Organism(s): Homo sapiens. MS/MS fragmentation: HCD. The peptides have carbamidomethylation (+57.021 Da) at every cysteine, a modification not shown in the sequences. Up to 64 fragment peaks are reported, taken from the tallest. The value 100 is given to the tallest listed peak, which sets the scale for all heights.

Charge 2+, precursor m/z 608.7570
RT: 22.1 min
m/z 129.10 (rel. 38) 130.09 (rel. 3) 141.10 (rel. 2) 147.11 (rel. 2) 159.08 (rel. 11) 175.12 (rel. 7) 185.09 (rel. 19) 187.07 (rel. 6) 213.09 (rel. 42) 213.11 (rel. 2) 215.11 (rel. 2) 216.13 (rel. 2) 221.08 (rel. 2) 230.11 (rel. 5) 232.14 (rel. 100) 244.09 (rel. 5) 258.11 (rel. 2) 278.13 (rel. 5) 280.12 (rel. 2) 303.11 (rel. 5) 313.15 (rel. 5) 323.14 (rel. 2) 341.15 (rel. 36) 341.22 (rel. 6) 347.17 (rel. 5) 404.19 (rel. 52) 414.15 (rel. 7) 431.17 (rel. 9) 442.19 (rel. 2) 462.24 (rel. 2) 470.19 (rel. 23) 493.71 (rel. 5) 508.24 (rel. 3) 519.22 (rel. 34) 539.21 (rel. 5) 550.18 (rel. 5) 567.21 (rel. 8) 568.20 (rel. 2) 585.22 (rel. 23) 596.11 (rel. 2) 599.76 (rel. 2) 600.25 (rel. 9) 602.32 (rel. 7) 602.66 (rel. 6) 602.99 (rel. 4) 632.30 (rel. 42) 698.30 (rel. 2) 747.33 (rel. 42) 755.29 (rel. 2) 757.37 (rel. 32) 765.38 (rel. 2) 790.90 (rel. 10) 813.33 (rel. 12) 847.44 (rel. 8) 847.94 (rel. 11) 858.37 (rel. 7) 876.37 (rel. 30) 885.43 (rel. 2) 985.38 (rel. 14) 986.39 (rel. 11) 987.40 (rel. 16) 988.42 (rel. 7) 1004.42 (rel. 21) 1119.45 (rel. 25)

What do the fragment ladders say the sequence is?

Precursor neutral mass is 1215.499 Da (m/z 608.7570, charge state 2+).

From a start of water plus a proton (19.018), the y ions read from the C-terminal end:
y1 175.12: +156.10 = R
y2 232.14: +57.02 = G
y3 347.17: +115.03 = D
y4 404.19: +57.02 = G
y5 519.22: +115.03 = D
y6 632.30: +113.08 = L/I
y7 747.33: +115.03 = D
y8 876.37: +129.04 = E
y9 1004.42: +128.05 = Q
y10 1119.45: +115.03 = D
Mass difference, last y ion to MH+: 97.06 = P

The b series goes from the N-terminus, and its starting value is a proton (1.007):
b2 213.09: +212.08 = a gap (could be D + P, in either order)
b3 341.15: +128.06 = Q
b4 470.19: +129.04 = E
b5 585.22: +115.03 = D
b6 698.30: +113.08 = L/I
b7 813.33: +115.03 = D
b9 985.38: +172.05 = a gap (could be D + G, in either order)
The whole peptide (MH+ - H2O) lies 213.12 above the last b ion, matching a gap (could be G + R, or N + V, in either order)

Match: PDQEDLDGDGR, calculated mass 1215.500 Da. Caveat: nothing in these steps tells L from I.

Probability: 0.99
Ions assigned:
y1: 175.12
a2: 185.09
b2: 213.09
y2-NH3: 215.11
internal QE-CO: 230.11
y2: 232.14
internal DQ: 244.09
internal QE: 258.11
a3: 313.15
b3-H2O: 323.14
b3: 341.15
y3: 347.17
y4: 404.19
a4: 442.19
b4: 470.19
y9-H2O^2+: 493.71
y5: 519.22
b5-H2O: 567.21
b5: 585.22
parent-H2O^2+: 599.76
parent-NH3^2+: 600.25
y6: 632.30
b6: 698.30
y7: 747.33
b7: 813.33
y8-H2O: 858.37
y8: 876.37
b9: 985.38
y9-NH3: 987.40
y9: 1004.42
y10: 1119.45